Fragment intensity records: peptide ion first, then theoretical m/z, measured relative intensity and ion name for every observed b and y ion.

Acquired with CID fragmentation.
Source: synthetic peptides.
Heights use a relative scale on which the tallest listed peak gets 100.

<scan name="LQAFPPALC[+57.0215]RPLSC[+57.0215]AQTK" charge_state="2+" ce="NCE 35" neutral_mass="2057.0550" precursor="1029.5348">
<productMz>313.187 447.256 460.255 607.287 667.339 694.319 725.398 751.384 799.911 807.403 838.482 841.929 873.445 904.456 905.958 908.964 956.482 972.993 998.513 1060.557 1154.614 1220.587 1333.672 1364.751 1404.709 1451.783 1501.761 1598.814 1611.813 1682.851 1745.883 1810.909 1816.920</productMz>
<abundance>6 2 3 3 1 4 3 5 100 1 4 2 19 6 6 17 6 4 35 3 6 7 5 5 2 3 11 45 1 3 2 2 3</abundance>
<label>"b3+" "y4+" "b4+" "y5+" "y11++" "y6+" "b7+" "y13++" "y14++" "y7+" "b8+" "b15++" "y15++" "y8+" "b16++" "y16++" "b17++" "y17++" "b9+" "y9+" "b10+" "y10+" "y11+" "b12+" "y12+" "b13+" "y13+" "y14+" "b14+" "b15+" "y15+" "b16+" "y16+"</label>
</scan>

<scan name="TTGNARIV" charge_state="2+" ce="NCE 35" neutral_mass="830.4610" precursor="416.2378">
<productMz>203.103 231.170 301.156 315.190 357.698 365.714 374.167 387.271 445.204 458.309 572.352 601.305 629.373 714.389 730.421</productMz>
<abundance>33 4 1 3 17 12 4 9 2 10 8 5 100 6 2</abundance>
<label>"b2+" "y2+" "b6++" "y6++" "b7++" "y7++" "b4+" "y3+" "b5+" "y4+" "y5+" "b6+" "y6+" "b7+" "y7+"</label>
</scan>

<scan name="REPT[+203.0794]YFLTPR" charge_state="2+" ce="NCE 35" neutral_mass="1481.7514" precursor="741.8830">
<productMz>272.172 286.151 373.219 486.303 633.372 663.832 687.331 796.435 850.394 997.463 1100.562 1110.547 1197.615 1211.594 1308.647 1326.658</productMz>
<abundance>14 29 6 6 9 1 2 8 4 7 2 19 100 44 15 55</abundance>
<label>"y2+" "b2+" "y3+" "y4+" "y5+" "y9++" "b4+" "y6+" "b5+" "b6+" "y7+" "b7+" "y8+" "b8+" "b9+" "y9+"</label>
</scan>

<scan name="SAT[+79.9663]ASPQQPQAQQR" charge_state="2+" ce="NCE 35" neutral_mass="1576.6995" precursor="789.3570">
<productMz>303.178 340.090 411.128 431.236 492.254 498.160 502.273 540.781 584.297 595.212 619.815 630.332 710.322 723.271 727.385 745.841 851.329 855.443 983.502 1076.441 1080.554 1147.478 1167.587 1238.624 1275.536 1403.595</productMz>
<abundance>4 3 1 6 1 19 10 32 28 2 8 3 3 14 93 2 12 17 3 2 100 2 20 4 1 2</abundance>
<label>"y2+" "b3+" "b4+" "y3+" "y8++" "b5+" "y4+" "y9++" "y10++" "b6+" "y11++" "y5+" "y12++" "b7+" "y6+" "y13++" "b8+" "y7+" "y8+" "b10+" "y9+" "b11+" "y10+" "y11+" "b12+" "b13+"</label>
</scan>